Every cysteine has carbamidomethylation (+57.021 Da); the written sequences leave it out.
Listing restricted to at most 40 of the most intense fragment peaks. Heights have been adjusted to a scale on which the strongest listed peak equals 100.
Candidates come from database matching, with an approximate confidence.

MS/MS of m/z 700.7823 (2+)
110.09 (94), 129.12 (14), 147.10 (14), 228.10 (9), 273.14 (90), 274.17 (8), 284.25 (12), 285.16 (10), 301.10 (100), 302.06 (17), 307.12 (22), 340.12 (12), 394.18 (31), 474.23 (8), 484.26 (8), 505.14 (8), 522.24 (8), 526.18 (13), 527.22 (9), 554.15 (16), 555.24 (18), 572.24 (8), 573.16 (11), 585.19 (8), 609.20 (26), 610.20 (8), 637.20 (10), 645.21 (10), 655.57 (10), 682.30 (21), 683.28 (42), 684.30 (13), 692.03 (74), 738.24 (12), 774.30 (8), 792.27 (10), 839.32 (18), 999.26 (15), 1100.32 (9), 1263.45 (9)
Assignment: HYTCTESQSCK
Certainty: confident
Formula: C55H85N17O22S2
Error: +0.3 ppm
Explained intensity: 58%
Cleavages seen: 10 of 10
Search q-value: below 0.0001
Source protein: Steroidogenic factor 1 (Nr5a1, P33242)
Residues: 46-56
Organism: Mus musculus
Measured neutral mass: 1399.550 Da
Residues the ladder does not order: none
Matched peaks: 129.12 (y1-H2O) | 147.10 (y1) | 273.14 (a2) | 301.10 (b2) | 307.12 (y2) | 394.18 (y3) | 505.14 (y4-NH3) | 522.24 (y4) | 609.20 (y5) | 610.20 (y5 M+1) | 645.21 (b5-H2O) | 692.03 (p-H2O(2+)) | 738.24 (y6) | 774.30 (b6-H2O) | 792.27 (b6) | 839.32 (y7) | 999.26 (y8) | 1100.32 (y9) | 1263.45 (y10)

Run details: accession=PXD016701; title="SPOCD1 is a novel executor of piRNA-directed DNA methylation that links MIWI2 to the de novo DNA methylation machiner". Sample from Mus musculus. Sample details: material: foetal testis; time: embryonic day 16.5; genotype: Spocd1 HA-tagged (Spocd1HA/+); treatment: benzonase; extract: anti-HA immunoprecipitation. Enzyme used for proteolysis: trypsin. Precursors were fragmented using HCD; instrument: Orbitrap Fusion Lumos. Low-resolution MS/MS; allow 0.5 m/z on fragment masses.